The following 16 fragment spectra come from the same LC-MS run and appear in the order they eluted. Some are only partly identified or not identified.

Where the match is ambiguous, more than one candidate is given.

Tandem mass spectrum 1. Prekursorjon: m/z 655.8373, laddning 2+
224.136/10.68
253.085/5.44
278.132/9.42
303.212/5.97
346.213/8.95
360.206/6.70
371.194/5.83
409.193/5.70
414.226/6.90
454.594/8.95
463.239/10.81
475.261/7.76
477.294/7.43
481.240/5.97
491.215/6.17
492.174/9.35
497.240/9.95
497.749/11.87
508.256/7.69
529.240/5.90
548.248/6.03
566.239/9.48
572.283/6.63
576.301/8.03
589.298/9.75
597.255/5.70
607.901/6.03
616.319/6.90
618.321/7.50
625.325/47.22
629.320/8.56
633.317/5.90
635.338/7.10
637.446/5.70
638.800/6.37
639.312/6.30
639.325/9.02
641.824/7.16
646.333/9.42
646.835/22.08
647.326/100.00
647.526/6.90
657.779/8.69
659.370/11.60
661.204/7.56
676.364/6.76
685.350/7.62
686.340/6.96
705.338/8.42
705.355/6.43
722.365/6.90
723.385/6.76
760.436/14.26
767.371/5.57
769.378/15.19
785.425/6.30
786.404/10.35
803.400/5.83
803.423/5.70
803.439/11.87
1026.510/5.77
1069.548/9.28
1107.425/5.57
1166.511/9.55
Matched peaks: 475.261 -> y3 +EK[+43.0058]R, 589.298 -> y4 +N, 803.439 -> y6 +TL, 1069.548 -> y8 +EH, 371.194 -> b3 +QIE, 508.256 -> b4 +H, 572.283 -> y4-NH3, 685.350 -> y5-NH3, 785.425 -> y6-H2O, 786.404 -> y6-NH3, 224.136 -> b2-H2O, 705.355 -> b6-NH3, 646.835 -> p-H2O²⁺, 647.326 -> p-NH3²⁺, 481.240 -> int(IEHT)
Likeliest peptide: QIEHTLNEK[+43.0058]R
Conf.: 0.80

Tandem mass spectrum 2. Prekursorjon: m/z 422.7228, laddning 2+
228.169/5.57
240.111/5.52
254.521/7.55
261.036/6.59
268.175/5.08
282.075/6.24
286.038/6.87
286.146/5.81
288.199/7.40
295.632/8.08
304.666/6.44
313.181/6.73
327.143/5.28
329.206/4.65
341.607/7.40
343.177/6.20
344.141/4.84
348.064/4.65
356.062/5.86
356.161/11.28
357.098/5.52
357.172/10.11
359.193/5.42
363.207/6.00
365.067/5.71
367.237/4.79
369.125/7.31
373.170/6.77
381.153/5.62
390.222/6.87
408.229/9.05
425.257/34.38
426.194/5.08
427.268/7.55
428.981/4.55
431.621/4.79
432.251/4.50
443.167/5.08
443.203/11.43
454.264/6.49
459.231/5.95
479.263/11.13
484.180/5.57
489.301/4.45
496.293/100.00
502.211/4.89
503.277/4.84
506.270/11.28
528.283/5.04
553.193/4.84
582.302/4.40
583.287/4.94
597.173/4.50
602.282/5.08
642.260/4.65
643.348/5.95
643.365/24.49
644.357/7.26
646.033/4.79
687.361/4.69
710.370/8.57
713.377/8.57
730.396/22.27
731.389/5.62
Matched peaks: 288.199 -> y2 +LR, 425.257 -> y3 +H, 496.293 -> y4 +A, 643.365 -> y5 +F, 730.396 -> y6 +S, 408.229 -> y3-NH3, 479.263 -> y4-NH3, 713.377 -> y6-NH3
Likeliest peptide: NSFAHLR
Conf.: 0.99

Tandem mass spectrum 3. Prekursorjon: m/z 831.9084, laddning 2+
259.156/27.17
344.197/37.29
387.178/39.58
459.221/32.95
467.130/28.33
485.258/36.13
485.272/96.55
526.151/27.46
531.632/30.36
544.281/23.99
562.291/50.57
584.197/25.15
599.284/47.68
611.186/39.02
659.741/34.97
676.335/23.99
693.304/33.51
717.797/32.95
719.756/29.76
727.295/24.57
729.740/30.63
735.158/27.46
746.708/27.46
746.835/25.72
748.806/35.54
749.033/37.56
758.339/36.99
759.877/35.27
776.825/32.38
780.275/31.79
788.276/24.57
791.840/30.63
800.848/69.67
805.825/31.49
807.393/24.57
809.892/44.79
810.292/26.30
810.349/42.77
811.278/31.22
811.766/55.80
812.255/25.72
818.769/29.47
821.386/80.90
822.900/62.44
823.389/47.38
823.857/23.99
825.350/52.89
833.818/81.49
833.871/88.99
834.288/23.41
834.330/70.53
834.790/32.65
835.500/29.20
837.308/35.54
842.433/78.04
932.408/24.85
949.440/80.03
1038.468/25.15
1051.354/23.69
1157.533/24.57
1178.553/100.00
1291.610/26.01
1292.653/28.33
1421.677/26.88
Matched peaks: 562.291 -> y5, 821.386 -> y7 +MQ, 949.440 -> y8 +Q, 1178.553 -> y10 +TQ, 485.272 -> b4, 842.433 -> b7 +TQQ, 544.281 -> y5-H2O, 932.408 -> y8-NH3, 822.900 -> p-H2O²⁺, 823.389 -> p-NH3²⁺
Likeliest peptide: KDQLTQQMQQGTTR
Conf.: 0.65

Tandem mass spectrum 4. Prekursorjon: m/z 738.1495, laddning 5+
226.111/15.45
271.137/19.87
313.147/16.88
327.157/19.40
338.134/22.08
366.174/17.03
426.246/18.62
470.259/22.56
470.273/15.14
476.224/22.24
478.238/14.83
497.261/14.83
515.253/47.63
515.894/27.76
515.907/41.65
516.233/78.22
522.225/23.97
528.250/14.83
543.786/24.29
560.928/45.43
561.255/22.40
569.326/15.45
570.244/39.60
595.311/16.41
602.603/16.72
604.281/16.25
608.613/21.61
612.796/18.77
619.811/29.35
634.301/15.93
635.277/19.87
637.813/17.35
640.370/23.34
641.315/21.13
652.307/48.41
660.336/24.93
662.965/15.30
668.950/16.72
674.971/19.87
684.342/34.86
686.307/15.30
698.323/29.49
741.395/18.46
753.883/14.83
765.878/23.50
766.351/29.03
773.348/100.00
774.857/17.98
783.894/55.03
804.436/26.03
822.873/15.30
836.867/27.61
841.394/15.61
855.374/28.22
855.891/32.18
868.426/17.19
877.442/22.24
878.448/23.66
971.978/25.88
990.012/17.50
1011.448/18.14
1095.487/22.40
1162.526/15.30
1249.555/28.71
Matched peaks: 470.273 -> y4, 569.326 -> y5 +V, 640.370 -> y6 +A, 619.811 -> y12²⁺, 783.894 -> y15²⁺ +SLQ, 990.012 -> y19²⁺, 660.336 -> y19³⁺, 515.253 -> b5, 652.307 -> b6 +H, 476.224 -> b9²⁺ +PTT, 773.348 -> b15²⁺, 515.907 -> b15³⁺, 602.603 -> b17³⁺ +YP, 1011.448 -> b19²⁺ +Q[+0.9840]S, 868.426 -> y17-NH3²⁺, 634.301 -> b6-H2O, 635.277 -> b6-NH3, 366.174 -> b7-H2O²⁺, 1095.487 -> b21-H2O²⁺
Likeliest peptide: RSEAAHPTTPHSASDYPQ[+0.9840]SVSLQSGPGHYAVPTPR
Conf.: 0.40
Alternatives: RSEAAHPTTPHSASDYPQSVSLQSGPGHYAVPTPR at M+1 (0.20); RSEAAHPTTPHSASDYPQSVSLQ[+0.9840]SGPGHYAVPTPR (0.15)

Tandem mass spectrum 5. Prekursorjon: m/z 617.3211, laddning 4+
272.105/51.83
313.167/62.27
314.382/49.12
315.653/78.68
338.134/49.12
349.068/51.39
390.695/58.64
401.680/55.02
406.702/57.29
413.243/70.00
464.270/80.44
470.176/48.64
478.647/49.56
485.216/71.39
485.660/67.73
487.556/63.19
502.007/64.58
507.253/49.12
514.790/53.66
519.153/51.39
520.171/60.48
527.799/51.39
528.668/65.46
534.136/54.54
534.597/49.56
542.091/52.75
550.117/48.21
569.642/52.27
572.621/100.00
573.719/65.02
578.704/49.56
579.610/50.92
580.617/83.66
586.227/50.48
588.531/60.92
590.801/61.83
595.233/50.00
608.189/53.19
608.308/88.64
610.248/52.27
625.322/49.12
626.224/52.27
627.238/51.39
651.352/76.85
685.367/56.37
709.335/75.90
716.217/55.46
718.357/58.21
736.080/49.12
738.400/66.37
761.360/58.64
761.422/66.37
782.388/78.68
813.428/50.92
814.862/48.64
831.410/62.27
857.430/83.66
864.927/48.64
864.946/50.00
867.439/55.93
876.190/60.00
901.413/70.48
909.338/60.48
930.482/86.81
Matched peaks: 651.352 -> y6, 782.388 -> y7 +M, 864.946 -> y16²⁺, 625.322 -> b6, 738.400 -> b7 +L, 507.253 -> b5-NH3, 608.308 -> b6-NH3
Likeliest peptide: PLQGQTLQGQVLHGQVMPAHAQK
Conf.: 0.40

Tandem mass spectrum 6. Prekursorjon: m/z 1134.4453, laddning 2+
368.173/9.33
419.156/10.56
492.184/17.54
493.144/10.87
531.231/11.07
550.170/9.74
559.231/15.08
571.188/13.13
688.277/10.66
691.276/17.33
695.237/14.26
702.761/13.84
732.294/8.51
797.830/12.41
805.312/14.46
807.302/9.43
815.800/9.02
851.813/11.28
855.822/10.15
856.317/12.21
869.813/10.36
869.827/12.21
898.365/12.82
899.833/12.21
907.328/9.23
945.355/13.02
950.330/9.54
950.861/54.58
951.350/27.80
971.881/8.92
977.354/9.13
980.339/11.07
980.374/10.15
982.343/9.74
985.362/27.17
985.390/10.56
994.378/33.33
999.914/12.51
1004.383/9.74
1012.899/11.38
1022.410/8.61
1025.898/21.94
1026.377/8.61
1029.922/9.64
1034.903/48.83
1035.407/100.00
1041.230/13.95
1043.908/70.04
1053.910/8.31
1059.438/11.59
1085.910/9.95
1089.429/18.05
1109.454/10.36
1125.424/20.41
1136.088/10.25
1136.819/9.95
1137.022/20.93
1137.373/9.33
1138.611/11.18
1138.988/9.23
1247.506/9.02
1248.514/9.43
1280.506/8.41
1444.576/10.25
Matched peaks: 368.173 -> y3 +SVY, 691.276 -> y5 +C[+57.0215]Y, 805.312 -> y6 +N, 1280.506 -> y11, 559.231 -> b6, 688.277 -> b7 +E, 1089.429 -> b10 +YHT, 1247.506 -> b12 +AS, 732.294 -> b14²⁺ +SE, 950.861 -> b17²⁺ +NC[+57.0215]Y, 994.378 -> b18²⁺ +S, 1043.908 -> b19²⁺ +V, 985.362 -> b18-H2O²⁺, 1034.903 -> b19-H2O²⁺, 1035.407 -> b19-NH3²⁺, 1248.514 -> b12 13C
Likeliest peptide: VGDTEGEYHTASSENC[+57.0215]YSVY
Conf.: 0.99

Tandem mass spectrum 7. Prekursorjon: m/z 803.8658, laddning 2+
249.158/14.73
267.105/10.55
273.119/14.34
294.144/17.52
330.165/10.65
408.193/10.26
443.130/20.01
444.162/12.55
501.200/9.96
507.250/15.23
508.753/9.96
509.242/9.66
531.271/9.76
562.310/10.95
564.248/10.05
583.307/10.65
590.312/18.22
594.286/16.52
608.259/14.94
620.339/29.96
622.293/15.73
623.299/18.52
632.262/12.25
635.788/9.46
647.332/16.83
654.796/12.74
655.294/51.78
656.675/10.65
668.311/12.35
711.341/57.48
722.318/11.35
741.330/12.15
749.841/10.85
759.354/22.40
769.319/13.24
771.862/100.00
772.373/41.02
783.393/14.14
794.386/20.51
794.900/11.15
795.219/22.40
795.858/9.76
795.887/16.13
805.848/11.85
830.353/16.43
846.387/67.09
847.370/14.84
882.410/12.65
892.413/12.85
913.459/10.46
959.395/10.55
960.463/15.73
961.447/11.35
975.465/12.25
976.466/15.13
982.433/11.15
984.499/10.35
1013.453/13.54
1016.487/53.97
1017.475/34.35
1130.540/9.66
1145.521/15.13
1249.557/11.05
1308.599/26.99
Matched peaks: 294.144 -> y2 +M[+15.9949]K, 594.286 -> y5 +NSV, 975.465 -> y8 +HLM, 273.119 -> b3 +SGQ, 632.262 -> b6 +MVE, 769.319 -> b7 +H, 882.410 -> b8 +L, 1013.453 -> b9 +M, 564.248 -> b10²⁺ +N, 722.318 -> b13-NH3²⁺, 741.330 -> a7, 771.862 -> p-CH4SO²⁺
Likeliest peptide: SGQMVEHLMNSVM[+15.9949]K
Conf.: 0.60

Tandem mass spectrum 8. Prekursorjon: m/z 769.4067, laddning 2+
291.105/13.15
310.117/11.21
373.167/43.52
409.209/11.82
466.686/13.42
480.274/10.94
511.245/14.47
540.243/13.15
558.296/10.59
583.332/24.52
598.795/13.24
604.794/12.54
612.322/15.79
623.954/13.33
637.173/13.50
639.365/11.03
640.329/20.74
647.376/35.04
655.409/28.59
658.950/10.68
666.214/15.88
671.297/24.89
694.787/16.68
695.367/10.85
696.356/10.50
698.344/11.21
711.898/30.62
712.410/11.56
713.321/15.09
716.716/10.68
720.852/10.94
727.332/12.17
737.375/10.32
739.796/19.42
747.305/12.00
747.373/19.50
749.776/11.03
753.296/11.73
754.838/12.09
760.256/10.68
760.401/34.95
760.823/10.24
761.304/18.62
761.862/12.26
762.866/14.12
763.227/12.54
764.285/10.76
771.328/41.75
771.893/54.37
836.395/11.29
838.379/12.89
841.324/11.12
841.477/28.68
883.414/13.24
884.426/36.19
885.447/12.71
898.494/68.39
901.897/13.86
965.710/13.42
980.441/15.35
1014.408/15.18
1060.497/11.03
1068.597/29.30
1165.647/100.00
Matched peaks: 655.409 -> y6, 841.477 -> y8 +GE, 898.494 -> y9 +G, 1068.597 -> y11 +GI, 1165.647 -> y12 +P, 583.332 -> y12²⁺, 647.376 -> y13²⁺ +K, 711.898 -> y14²⁺ +E, 373.167 -> b3 +DEK, 640.329 -> b6 +PGI, 883.414 -> b9 +GGE, 696.356 -> b14²⁺, 760.401 -> p-H2O²⁺, 511.245 -> int(PGIGGE)
Likeliest peptide: DEKPGIGGEPLLGQK
Conf.: 0.99

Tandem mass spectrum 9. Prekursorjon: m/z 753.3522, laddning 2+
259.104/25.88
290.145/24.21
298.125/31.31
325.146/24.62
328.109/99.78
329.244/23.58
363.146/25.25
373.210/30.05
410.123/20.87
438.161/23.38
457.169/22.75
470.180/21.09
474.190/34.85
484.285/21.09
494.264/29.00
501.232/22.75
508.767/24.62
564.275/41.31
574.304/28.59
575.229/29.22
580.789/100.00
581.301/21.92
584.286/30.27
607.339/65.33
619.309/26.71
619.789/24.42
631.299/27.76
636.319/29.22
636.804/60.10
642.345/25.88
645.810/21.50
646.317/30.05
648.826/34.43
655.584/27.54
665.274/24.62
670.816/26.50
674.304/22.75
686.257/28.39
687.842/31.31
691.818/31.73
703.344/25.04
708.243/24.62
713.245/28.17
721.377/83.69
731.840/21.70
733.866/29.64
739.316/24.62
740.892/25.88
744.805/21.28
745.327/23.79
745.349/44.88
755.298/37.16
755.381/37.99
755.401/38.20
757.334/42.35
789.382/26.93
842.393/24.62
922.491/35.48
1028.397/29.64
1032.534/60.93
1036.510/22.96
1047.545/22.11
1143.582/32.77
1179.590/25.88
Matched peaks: 607.339 -> y5, 721.377 -> y6 +N, 1032.534 -> y9 +ET[-18.0106]V, 580.789 -> y10²⁺ +Q, 474.190 -> b4, 686.257 -> b6 +ET[-18.0106], 1028.397 -> b9 +VNE, 1143.582 -> y10-NH3, 636.319 -> y11-H2O²⁺, 636.804 -> y11-NH3²⁺, 328.109 -> b3-H2O
Likeliest peptide: DTEQET[-18.0106]VNEFLAK
Conf.: 0.55
Alternatives: DTEQE[-18.0106]TVNEFLAK (0.30)
The doubt is over which residue is modified.

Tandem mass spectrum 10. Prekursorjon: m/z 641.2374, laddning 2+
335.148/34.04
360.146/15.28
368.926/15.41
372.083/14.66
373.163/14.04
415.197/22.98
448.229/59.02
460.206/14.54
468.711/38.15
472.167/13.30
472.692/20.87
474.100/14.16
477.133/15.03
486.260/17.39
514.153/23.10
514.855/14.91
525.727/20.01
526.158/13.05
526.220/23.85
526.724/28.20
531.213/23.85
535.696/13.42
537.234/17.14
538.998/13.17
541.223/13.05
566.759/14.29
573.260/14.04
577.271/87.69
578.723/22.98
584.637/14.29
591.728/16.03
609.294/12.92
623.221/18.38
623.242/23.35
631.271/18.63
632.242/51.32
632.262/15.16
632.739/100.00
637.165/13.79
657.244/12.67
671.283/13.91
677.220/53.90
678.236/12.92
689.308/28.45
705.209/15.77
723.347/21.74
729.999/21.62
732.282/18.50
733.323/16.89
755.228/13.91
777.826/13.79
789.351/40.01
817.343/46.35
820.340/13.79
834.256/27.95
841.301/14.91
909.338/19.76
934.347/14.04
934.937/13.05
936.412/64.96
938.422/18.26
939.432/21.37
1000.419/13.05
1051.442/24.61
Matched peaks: no ion series assigned
Likeliest peptide: no reliable match

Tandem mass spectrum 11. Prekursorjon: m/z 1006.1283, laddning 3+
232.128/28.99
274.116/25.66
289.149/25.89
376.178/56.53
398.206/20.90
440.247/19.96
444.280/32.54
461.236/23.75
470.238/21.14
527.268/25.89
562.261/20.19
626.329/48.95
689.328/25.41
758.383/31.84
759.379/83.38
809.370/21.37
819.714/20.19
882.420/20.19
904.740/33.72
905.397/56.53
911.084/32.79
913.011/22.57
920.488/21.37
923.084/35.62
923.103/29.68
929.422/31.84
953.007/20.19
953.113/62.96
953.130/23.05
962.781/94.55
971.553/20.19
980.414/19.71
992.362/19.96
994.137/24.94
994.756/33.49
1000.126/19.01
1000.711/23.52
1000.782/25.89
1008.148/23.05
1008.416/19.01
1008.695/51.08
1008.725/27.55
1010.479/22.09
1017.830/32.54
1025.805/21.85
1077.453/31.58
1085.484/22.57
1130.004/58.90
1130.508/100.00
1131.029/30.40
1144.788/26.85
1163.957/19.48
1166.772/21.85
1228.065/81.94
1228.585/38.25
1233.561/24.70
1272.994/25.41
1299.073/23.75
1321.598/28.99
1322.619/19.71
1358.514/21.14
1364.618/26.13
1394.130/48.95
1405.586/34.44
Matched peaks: 232.128 -> y2 +VN, 289.149 -> y3 +G, 376.178 -> y4 +S, 562.261 -> y5 +W, 758.383 -> y7 +PV, 689.328 -> b12²⁺, 1130.004 -> b21²⁺, 1228.065 -> b23²⁺ +PV, 1364.618 -> b25²⁺ +WS, 1322.619 -> y13-H2O, 1000.126 -> p-H2O³⁺, 1130.508 -> b21²⁺ 13C
Likeliest peptide: LGIHSESC[+57.0215]HGWILGEHGDSSVPVWSGVN
Conf.: 0.60

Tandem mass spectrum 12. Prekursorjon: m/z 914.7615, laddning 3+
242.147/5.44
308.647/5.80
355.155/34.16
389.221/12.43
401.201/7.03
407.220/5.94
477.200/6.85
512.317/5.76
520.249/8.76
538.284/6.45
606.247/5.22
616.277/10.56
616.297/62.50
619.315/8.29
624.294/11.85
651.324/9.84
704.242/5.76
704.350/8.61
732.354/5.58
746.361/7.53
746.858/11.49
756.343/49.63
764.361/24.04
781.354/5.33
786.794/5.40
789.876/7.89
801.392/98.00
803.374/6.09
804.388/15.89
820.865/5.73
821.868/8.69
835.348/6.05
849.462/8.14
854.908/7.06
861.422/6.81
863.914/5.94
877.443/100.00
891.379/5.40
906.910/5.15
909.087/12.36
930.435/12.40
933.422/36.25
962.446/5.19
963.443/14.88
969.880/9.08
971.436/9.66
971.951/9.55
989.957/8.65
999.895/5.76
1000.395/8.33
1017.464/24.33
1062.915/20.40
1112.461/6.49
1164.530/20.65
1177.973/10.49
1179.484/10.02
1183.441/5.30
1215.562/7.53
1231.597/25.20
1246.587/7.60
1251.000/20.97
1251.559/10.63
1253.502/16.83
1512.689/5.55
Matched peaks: 704.350 -> y6, 801.392 -> y7 +P, 401.201 -> y7²⁺, 930.435 -> y8 +E, 1017.464 -> y9 +S, 1164.530 -> y10 +F, 1251.559 -> y11 +S, 756.343 -> y13²⁺ +PY, 820.865 -> y14²⁺ +E, 933.422 -> y16²⁺ +PQ, 989.957 -> y17²⁺ +L, 764.361 -> b7, 877.443 -> b8 +L, 1231.597 -> b11 +PQE, 616.297 -> b11²⁺, 746.361 -> b13²⁺ +PY, 789.876 -> b14²⁺ +S, 906.910 -> b16²⁺ +FS, 971.436 -> b17²⁺ +E, 616.277 -> y5-NH3, 308.647 -> y5-NH3²⁺, 781.354 -> b14-NH3²⁺, 854.908 -> b15-NH3²⁺, 962.446 -> b17-H2O²⁺, 909.087 -> p-NH3³⁺, 355.155 -> int(PQE), 746.858 -> b13²⁺ 13C
Likeliest peptide: NHN[+0.9840]GLLNLPQEPYSFSEPAQQAMR
Conf.: 0.55
Alternatives: N[+0.9840]HNGLLNLPQEPYSFSEPAQQAMR (0.20); NHNGLLN[+0.9840]LPQEPYSFSEPAQQAMR (0.10)
The doubt is over which residue is modified.

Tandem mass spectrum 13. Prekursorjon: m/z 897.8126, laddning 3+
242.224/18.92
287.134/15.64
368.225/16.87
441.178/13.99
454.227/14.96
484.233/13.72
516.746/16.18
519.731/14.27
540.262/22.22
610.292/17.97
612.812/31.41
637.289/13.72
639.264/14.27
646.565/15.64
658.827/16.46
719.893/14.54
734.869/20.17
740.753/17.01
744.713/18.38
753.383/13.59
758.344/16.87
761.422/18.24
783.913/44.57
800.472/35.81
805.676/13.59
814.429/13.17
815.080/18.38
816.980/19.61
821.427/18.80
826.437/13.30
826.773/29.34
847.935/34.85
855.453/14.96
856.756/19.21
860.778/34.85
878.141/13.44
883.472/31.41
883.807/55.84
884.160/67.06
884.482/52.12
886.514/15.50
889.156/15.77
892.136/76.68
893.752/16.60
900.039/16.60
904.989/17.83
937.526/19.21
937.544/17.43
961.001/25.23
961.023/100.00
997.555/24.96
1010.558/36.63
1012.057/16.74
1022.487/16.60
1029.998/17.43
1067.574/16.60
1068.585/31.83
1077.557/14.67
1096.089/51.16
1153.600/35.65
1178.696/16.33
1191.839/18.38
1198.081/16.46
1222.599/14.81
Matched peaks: 800.472 -> y8, 937.544 -> y9 +H, 1178.696 -> y11 +IQ, 783.913 -> y14²⁺ +EMQ, 847.935 -> y15²⁺ +Q, 961.023 -> y17²⁺ +LL, 1010.558 -> y18²⁺ +V, 1067.574 -> y19²⁺ +N, 1096.089 -> y20²⁺ +G, 1153.600 -> y21²⁺ +D, 826.437 -> y22³⁺ +K[+43.0058], 884.482 -> b8, 997.555 -> b9 +L, 368.225 -> b3-H2O, 484.233 -> b4-NH3, 540.262 -> b5-H2O, 753.383 -> b7-H2O, 892.136 -> p-NH3³⁺, 826.773 -> y22³⁺ 13C
Likeliest peptide: LTK[+43.0058]DGNVLLQEMQIQHPTASLIAK
Conf.: 0.40

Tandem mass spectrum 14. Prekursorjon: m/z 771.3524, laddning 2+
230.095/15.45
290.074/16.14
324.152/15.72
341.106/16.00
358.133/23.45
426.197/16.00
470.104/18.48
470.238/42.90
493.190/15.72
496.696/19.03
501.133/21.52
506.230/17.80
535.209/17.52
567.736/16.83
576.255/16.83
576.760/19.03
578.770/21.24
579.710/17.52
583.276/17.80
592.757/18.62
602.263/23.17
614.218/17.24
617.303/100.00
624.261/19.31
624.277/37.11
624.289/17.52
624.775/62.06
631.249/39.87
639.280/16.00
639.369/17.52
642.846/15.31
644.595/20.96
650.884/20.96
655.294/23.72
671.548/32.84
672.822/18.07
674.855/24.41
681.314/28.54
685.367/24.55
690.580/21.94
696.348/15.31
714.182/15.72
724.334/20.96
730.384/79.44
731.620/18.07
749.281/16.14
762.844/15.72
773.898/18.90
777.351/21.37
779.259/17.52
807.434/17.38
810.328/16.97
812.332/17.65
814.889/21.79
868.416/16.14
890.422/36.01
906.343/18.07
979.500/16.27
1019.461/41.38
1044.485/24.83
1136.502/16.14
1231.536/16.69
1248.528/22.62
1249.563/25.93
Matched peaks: 812.332 -> y6, 470.238 -> b4, 617.303 -> b5 +F, 730.384 -> b6 +I, 890.422 -> b7 +C[+57.0215], 1019.461 -> b8 +E, 506.230 -> y4-NH3, 762.844 -> p-NH3²⁺, 358.133 -> int(ENN)
Likeliest peptide: LPC[+57.0215]VFIC[+57.0215]ENNLY
Conf.: 0.75

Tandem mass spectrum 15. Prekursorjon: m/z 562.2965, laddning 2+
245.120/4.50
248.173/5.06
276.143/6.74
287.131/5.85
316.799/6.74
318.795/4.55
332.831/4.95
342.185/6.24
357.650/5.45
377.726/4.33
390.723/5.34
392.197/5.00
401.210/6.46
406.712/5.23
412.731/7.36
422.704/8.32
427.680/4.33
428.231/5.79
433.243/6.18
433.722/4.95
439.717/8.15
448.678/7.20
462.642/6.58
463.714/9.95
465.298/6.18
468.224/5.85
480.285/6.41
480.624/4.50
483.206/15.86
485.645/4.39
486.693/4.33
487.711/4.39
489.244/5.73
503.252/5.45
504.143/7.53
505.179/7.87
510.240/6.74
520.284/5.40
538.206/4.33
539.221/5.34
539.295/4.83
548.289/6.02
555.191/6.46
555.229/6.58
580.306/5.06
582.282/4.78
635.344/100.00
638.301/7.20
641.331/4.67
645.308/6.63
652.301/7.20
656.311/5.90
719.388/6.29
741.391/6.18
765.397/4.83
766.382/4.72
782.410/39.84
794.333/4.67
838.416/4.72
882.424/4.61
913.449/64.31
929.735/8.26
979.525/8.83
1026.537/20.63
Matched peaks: 635.344 -> y5, 782.410 -> y6 +F, 913.449 -> y7 +M, 1026.537 -> y8 +I, 342.185 -> b3 +PIM, 489.244 -> b4 +F, 520.284 -> y4-H2O, 765.397 -> y6-NH3, 392.197 -> int(IMF)
Likeliest peptide: PIMFPSLYR
Conf.: 0.98

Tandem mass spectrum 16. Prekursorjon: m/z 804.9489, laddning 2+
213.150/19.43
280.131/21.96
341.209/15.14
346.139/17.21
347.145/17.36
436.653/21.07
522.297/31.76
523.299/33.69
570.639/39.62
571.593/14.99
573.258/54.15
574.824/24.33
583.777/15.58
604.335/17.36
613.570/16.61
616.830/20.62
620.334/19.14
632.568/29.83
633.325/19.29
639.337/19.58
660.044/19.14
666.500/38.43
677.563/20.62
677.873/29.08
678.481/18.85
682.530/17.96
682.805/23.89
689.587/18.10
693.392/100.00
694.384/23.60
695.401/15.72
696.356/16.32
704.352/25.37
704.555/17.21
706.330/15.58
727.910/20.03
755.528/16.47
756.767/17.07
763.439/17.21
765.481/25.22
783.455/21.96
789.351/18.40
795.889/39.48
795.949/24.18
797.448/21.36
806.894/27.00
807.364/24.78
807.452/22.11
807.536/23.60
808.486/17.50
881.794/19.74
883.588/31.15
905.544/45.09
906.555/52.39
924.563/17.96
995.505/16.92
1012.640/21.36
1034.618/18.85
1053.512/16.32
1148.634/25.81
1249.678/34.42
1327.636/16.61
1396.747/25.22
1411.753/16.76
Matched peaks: 522.297 -> y4, 693.392 -> y5 +K[+43.0058], 905.544 -> y7 +VL, 1148.634 -> y9 +DQ, 574.824 -> y9²⁺, 1249.678 -> y10 +T, 1396.747 -> y11 +F, 704.352 -> b6, 616.830 -> y10-NH3²⁺, 795.949 -> p-H2O²⁺
Likeliest peptide: LVFTDQVLK[+43.0058]FLSR
Conf.: 0.90

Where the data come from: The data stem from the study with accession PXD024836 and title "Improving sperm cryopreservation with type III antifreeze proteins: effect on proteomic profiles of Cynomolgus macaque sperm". Digest: trypsin. The experiment used timsTOF Pro as its mass spectrometer.